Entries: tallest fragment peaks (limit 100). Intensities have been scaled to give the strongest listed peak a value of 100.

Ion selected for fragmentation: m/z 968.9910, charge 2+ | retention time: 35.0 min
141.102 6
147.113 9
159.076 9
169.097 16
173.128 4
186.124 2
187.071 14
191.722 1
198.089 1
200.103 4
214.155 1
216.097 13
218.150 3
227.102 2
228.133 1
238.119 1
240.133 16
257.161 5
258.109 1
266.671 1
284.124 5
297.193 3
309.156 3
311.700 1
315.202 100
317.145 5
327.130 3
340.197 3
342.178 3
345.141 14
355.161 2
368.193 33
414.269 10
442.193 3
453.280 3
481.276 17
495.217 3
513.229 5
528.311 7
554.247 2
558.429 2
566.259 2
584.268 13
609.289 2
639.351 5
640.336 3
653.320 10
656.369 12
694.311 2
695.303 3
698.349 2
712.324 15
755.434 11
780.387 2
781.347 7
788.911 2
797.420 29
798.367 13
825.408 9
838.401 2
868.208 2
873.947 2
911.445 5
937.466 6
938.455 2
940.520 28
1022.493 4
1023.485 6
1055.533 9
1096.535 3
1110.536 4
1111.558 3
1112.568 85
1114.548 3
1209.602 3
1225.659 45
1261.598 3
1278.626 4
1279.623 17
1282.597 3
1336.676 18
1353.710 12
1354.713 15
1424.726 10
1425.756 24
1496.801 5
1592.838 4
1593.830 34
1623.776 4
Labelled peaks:
141.102 int(PA-CO)
147.113 y1+
159.076 b2+
169.097 int(PA)
187.071 int(GE)
198.089 b3-H2O+
200.103 int(AQ)
216.097 b3+
218.150 y2+
227.102 int(EP)
228.133 int(QV)
240.133 int(PAA)
258.109 int(AGE)
284.124 int(GEP)
297.193 y3-H2O+
315.202 y3+
317.145 a4+
327.130 b4-H2O+
342.178 int(VQN)
345.141 b4+
355.161 int(AGEP)
368.193 int(PAAQ)
414.269 y4+
442.193 b5+
481.276 int(PAAQI)
495.217 b6-H2O+
513.229 b6+
528.311 y5+
566.259 b7-H2O+
584.268 b7+
639.351 y6-NH3+
656.369 y6+
694.311 b8-H2O+
695.303 b8-NH3+
712.324 b8+
755.434 y7+
825.408 b9+
940.520 y9+
1112.568 y11+
1225.659 y12+
1336.676 y13-NH3+
1353.710 y13+
1354.713 y13+ isotope
1592.838 y16+
Candidate: SAGEPAAQIGDGQVQNVPAK - 99%
Mods: none | Calculated monoisotopic mass: 1935.9650 Da | Precursor error: +1.3 ppm | Share of listed intensity explained: 69% | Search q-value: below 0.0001 | Neutral mass: 1935.967 Da | Order taken from the database: S1-A2, G10-D11, G12-Q13

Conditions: Species: Sordaria macrospora. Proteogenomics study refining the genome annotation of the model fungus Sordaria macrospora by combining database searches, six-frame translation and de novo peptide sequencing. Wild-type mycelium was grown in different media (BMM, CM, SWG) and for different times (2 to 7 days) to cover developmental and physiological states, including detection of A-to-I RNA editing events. Sample conditions: strain: R19027 (wild type); genotype: wild type; genome: PRJNA391581; material: mycelium; time: 7 days; medium: BMM liquid medium; method: trypsin digestion, pH 8. The digest was prepared with trypsin.